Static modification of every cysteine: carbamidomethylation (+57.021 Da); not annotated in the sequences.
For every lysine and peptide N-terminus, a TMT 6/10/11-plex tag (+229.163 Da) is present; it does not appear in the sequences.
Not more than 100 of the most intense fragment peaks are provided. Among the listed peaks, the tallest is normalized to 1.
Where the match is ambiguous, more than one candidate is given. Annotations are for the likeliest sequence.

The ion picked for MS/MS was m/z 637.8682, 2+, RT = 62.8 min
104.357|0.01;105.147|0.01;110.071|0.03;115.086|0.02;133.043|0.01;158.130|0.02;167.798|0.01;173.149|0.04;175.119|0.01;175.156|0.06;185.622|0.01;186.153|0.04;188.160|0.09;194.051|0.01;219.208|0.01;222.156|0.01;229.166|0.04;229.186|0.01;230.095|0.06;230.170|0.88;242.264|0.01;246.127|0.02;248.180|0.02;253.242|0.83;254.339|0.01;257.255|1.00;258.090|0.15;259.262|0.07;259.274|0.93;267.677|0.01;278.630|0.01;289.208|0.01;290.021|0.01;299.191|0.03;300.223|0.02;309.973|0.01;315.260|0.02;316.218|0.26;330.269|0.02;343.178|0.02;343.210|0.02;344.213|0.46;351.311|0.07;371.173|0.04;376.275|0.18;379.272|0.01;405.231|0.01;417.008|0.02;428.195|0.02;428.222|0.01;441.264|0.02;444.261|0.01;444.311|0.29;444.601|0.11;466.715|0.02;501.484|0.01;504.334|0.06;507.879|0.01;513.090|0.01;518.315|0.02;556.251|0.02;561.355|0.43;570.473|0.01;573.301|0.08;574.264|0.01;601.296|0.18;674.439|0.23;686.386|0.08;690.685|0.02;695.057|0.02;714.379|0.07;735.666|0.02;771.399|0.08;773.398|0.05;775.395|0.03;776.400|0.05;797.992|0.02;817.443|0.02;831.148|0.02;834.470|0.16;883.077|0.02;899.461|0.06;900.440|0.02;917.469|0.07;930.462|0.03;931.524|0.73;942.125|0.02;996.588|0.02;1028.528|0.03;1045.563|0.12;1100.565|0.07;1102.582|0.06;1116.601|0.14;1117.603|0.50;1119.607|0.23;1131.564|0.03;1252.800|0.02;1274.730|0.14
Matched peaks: y1 +K 376.275 | y2 +Q 504.334 | y3 +G 561.355 | y4 +I 674.439 | y5 +C 834.470 | y6 +P 931.524 | b1 +N 344.213 | b2 +P 441.264 | b3 +C 601.296 | b4 +I 714.379 | b5 +G 771.399 | b6 +Q 899.461 | y5-NH3 817.443 | a1 316.218 | a3 573.301 | a4 686.386 | parent 1274.730 | int PCI 371.173 | int PCIG 428.195 | int PCIGQ 556.251 | imm. C(cam) 133.043 | whole tag 230.170
Candidate: NPCIGQK
Confidence: 99%
Mods: only the fixed ones; Chemical formula: C49[13C]8H97N13[15N]2O15S; Calculated monoisotopic mass: 1273.7218 Da; Error: +0.0 ppm; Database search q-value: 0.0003; Precursor neutral mass: 1273.722 Da

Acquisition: Taxonomy: Mytilus galloprovincialis. Recorded for this sample: run type: fraction series; material: gills; mixed conditions: control, solvent control (acetone) and TDCPP 10 µg/L at 7 and 28 days; extract: high pH reversed-phase peptide fraction; fraction: fraction 6. The proteins had been digested by trypsin. The spectra were recorded on LTQ Orbitrap Elite.